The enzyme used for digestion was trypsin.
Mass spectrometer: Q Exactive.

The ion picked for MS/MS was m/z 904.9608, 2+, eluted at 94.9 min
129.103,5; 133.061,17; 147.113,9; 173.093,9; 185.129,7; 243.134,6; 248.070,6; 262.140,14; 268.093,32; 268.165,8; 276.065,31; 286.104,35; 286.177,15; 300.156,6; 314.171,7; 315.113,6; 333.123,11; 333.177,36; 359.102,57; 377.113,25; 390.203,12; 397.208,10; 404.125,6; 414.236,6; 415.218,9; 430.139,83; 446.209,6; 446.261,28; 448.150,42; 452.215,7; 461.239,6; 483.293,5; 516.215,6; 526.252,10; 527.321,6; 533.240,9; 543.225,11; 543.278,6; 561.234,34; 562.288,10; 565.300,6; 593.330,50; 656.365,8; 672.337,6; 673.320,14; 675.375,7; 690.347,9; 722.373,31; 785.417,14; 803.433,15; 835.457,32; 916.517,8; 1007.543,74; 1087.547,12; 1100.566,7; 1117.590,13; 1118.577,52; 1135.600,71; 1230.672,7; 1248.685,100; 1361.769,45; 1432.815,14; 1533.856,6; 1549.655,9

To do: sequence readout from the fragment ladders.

Precursor m/z = 904.9608, charge = 2+, neutral mass = 1807.907 Da.

y series, C-terminal end first, starting from the mass of water plus a proton (19.018):
y1 147.113: +128.095 = K
y2 262.140: +115.027 = D
y3 333.177: +71.037 = A
y4 446.261: +113.084 = L/I
y5 593.330: +147.069 = F
y6 722.373: +129.043 = E
y7 835.457: +113.084 = L/I
y9 1007.543: +172.086 = a gap that may be A + T (this step gives no order)
y10 1135.600: +128.057 = Q
y11 1248.685: +113.085 = L/I
y12 1361.769: +113.084 = L/I
y13 1432.815: +71.046 = A
y14 1533.856: +101.041 = T
The gap from the last y ion to the whole peptide (MH+) is 275.06, which corresponds to a gap that may be C(+57.02) + D (this step gives no order)

b ions, from the N-terminus, starting at a proton (1.007):
b2 276.065: +275.058 = a gap that may be C(+57.02) + D (this step gives no order)
b3 377.113: +101.048 = T
b4 448.150: +71.037 = A
b5 561.234: +113.084 = L/I
b(n) 1087.547: +526.313 = residues left unassigned

The steps fix [275.058 Da]TALLQ[172.086 Da]LEFLADK, where a mass stands for residues that they leave open. L = Leu or Ile.

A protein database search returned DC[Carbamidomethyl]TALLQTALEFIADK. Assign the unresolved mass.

- DC[Carbamidomethyl]: calculated 275.058, observed 275.058
- TA: calculated 172.085, observed 172.086
Peptide mass: 1807.903 Da (calculated).

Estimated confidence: 99%
Fragment ions:
1248.685 → y11
430.139 → b4-H2O
1007.543 → y9
1135.600 → y10
359.102 → b3-H2O
1118.577 → y10-NH3
593.330 → y5
1361.769 → y12
448.150 → b4
333.177 → y3
561.234 → b5
835.457 → y7
276.065 → b2
722.373 → y6
446.261 → y4
377.113 → b3
286.177 → internal TAL
1432.815 → y13
262.140 → y2
1117.590 → y10-H2O
1087.547 → b10
390.203 → internal LEF
333.123 → internal C[Carbamidomethyl]TA
543.225 → b5-H2O
173.093 → internal TA
147.113 → y1
533.240 → a5
415.218 → internal TALE
268.165 → internal TAL-H2O
314.171 → internal ALE
185.129 → internal AL
1230.672 → y11-H2O
461.239 → internal ALEF
315.113 → internal C[Carbamidomethyl]TA-H2O
248.070 → a2
243.134 → internal LE
300.156 → internal IAD
1533.856 → y14
414.236 → internal LQTA
446.209 → internal C[Carbamidomethyl]TAL
129.103 → y1-H2O